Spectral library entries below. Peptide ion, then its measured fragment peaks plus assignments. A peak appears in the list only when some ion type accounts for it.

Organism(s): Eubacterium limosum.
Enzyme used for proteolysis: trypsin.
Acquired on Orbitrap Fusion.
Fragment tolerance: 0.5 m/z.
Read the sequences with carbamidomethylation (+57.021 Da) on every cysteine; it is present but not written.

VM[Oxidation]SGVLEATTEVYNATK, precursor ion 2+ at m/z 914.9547
1. 1226.5, 100 (y11)
2. 1339.7, 86 (y12)
3. 1097.5, 73 (y10)
4. 905.9, 65 (parent-H2O++)
5. 824.5, 61 (y7)
6. 1026.4, 59 (y9)
7. 596.3, 58 (y5)
8. 1340.7, 45 (y12 M+1)
9. 1098.4, 45 (y10 M+1)
10. 490.2, 35 (b5)
11. 1227.5, 34 (y11 M+1)
12. 695.3, 29 (y6)
13. 603.2, 29 (b6)
14. 1027.3, 29 (y9 M+1)
15. 925.5, 28 (y8)
16. 585.3, 23 (b6-H2O)
17. 1008.5, 22 (y9-H2O)
Assignment confidence: high

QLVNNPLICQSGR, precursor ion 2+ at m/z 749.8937
1. 741.1, 100 (parent-H2O++)
2. 607.4, 44 (y5)
3. 930.6, 20 (y8)
4. 875.5, 15 (b8-NH3)
5. 629.6, 15 (y11++)
6. 1044.7, 13 (y9)
7. 649.3, 13 (b6-NH3)
8. 552.4, 12 (b5-NH3)
9. 648.4, 11 (b6-H2O)
10. 876.6, 8 (b8-NH3 M+1)
11. 1257.6, 8 (y11)
12. 892.6, 7 (b8)
13. 608.4, 7 (y5 M+1)
14. 720.4, 6 (y6)
15. 569.3, 6 (b5)
16. 324.2, 6 (b3-NH3)
17. 1158.7, 5 (y10)
18. 242.3, 4 (b2)
Assignment confidence: high

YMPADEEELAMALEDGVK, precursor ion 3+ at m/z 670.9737
1. 859.1, 100 (y16++)
2. 933.0, 69 (b17++)
3. 547.2, 34 (y5)
4. 660.3, 33 (y6)
5. 732.7, 30 (b13++)
6. 1149.3, 27 (b10)
7. 640.6, 25 (b11++)
8. 731.3, 24 (y7)
9. 575.4, 22 (b10++)
10. 652.8, 20 (y12++)
11. 295.1, 16 (b2)
12. 797.4, 14 (b14++)
13. 548.3, 12 (y5 M+1)
14. 1150.3, 12 (b10 M+1)
15. 676.4, 11 (b12++)
16. 862.5, 11 (y8)
17. 418.2, 11 (y4)
18. 883.8, 10 (b16++)
19. 1351.4, 10 (b12)
20. 1352.5, 10 (b12 M+1)
21. 539.7, 9 (b9++)
22. 863.4, 8 (y8 M+1)
23. 1078.3, 8 (b9)
24. 643.3, 8 (y6-NH3)
25. 1280.4, 8 (b11)
Assignment confidence: high